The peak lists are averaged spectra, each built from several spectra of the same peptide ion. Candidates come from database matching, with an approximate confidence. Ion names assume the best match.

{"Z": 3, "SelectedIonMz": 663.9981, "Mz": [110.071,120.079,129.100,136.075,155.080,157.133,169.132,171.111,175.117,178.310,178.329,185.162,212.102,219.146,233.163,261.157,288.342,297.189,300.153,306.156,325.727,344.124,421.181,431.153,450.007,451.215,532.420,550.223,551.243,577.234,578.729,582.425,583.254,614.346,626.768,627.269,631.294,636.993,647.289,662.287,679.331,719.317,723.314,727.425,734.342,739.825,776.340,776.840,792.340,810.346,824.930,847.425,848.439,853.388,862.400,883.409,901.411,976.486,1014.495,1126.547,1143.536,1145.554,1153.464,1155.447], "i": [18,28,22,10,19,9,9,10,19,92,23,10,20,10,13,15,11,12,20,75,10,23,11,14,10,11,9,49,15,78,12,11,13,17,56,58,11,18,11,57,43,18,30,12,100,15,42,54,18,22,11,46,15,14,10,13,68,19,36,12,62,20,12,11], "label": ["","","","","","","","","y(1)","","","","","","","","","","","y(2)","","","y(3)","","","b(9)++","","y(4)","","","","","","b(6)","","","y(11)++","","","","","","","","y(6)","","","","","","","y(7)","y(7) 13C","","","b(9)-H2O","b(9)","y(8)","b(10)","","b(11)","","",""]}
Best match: KALTEAN(+0.98)GDIELAIEN(+0.98)MR
How sure: 0.99
Other candidates: nothing close
PTMs: deamidation on N7 and deamidation on N16; Molecular formula: C83H140N22O32S; Monoisotopic mass: 1988.9725 Da; Explained intensity: 34%; Bond coverage: 10 of 17; Order taken from the database: K1-A6, G8-D9, A13-I14

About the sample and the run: Species: Escherichia coli. Peptides were fragmented with HCD.